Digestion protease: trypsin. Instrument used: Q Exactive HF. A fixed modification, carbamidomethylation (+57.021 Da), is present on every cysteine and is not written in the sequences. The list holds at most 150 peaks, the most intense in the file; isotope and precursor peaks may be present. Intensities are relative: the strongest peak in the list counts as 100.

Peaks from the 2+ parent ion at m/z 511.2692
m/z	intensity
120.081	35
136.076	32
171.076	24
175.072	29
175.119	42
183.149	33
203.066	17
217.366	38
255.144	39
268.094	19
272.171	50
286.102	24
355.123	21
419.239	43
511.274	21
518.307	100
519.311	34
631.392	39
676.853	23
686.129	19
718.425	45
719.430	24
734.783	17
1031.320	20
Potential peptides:
- DSTSIVFPR (prob. 99%)
Modified residues: none
Molecular formula: C45H72N12O15
Monoisotopic mass: 1020.5240 Da
Error: -0.2 ppm
Intensity explained: 66%
Bonds covered: 7 of 8
Observed mass: 1020.524 Da
Peak identities:
y4: 518.31
y2: 272.17
y6: 718.43
y3: 419.24
y1: 175.12
y2-17: 255.14
y5: 631.39
F immonium: 120.08
y4 13C: 519.31
a2: 175.07
b3-18: 286.10
y6 13C: 719.43
b2: 203.07